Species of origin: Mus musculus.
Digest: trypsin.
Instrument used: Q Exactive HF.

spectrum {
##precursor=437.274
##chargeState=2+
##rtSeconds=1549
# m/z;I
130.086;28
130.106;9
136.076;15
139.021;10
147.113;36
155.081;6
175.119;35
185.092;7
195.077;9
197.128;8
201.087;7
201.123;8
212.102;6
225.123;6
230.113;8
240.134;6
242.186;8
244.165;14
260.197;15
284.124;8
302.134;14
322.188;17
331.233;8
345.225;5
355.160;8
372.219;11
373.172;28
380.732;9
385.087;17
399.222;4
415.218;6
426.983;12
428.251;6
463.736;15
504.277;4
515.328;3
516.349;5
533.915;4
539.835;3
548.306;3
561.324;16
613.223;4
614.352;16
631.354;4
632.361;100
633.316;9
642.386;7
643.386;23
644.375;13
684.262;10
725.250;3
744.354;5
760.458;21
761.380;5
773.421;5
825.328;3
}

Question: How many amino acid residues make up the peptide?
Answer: Residue count: 8.

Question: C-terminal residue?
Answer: Lysine, written K.

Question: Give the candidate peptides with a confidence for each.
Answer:
- LKATEAIK, probability 99%

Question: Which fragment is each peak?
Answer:
147.113 → y1
260.197 → y2
331.233 → y3
561.324 → y5
632.361 → y6
760.458 → y7
380.732 → y7++
242.186 → b2
614.352 → b6
130.086 → y1-NH3
372.219 → y7-NH3++
284.124 → int. ATE-H2O
302.134 → int. ATE
373.172 → int. ATEA
415.218 → int. TEAI

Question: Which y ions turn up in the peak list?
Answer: y1, y2, y3, y5, y6 and y7.

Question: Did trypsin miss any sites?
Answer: Total missed: 1 (after K2).

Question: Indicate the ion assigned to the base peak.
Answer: Peak at m/z 632.361, assigned y6: the last 6 residues (ATEAIK), charge 1+.

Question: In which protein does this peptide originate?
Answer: Treacle protein (Tcof1, O08784), residues 1172 to 1179.